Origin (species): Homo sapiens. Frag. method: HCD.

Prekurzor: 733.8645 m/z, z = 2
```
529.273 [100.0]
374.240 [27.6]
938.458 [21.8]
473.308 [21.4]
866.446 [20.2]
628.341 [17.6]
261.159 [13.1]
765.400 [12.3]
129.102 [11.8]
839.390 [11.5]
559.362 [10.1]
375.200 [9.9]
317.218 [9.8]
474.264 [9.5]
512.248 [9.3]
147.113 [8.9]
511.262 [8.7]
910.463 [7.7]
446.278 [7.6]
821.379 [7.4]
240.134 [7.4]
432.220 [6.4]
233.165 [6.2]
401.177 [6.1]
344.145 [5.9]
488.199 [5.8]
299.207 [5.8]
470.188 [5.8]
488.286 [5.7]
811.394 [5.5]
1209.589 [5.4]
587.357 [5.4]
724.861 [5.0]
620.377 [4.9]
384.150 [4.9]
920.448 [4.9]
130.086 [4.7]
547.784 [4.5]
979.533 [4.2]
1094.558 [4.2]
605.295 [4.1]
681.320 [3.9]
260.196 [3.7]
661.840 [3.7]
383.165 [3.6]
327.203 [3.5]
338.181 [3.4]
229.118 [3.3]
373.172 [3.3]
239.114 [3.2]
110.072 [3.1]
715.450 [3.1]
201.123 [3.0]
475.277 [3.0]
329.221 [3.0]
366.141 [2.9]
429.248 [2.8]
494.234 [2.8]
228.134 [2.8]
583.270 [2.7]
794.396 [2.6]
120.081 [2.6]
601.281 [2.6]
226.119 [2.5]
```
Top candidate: GSLDN[+0.9840]ITHVPGGGNK (very high, 99%)
Elemental formula: C61H99N19O23 | Theoretical neutral mass: 1465.7161 Da | Matched intensity: 67% | Bonds covered: 12 of 14 | Protein match: Microtubule-associated protein tau (MAPT, P10636) | Protein's organism: Homo sapiens | Order taken from the database: G1-S2
Marked peaks: 110.072 [imm. H]; 129.102 [y1-H2O]; 130.086 [y1-NH3]; 147.113 [y1]; 201.123 [int(SL)]; 229.118 [int(LD)]; 239.114 [int(TH)]; 240.134 [b3-H2O]; 261.159 [y2]; 338.181 [int(THV)]; 344.145 [int(LDN[+0.9840])]; 373.172 [b4]; 375.200 [y4]; 383.165 [int(PGGGN)]; 432.220 [y5]; 470.188 [b5-H2O]; 488.199 [b5]; 512.248 [y6-NH3]; 529.273 [y6]; 547.784 [y11 2+]; 583.270 [b6-H2O]; 601.281 [b6]; 605.295 [y12 2+]; 628.341 [y7]; 661.840 [y13 2+]; 724.861 [precursor-H2O 2+]; 765.400 [y8]; 811.394 [a8]; 821.379 [b8-H2O]; 839.390 [b8]; 866.446 [y9]; 910.463 [a9]; 920.448 [b9-H2O]; 938.458 [b9]; 979.533 [y10]; 1094.558 [y11]; 1209.589 [y12]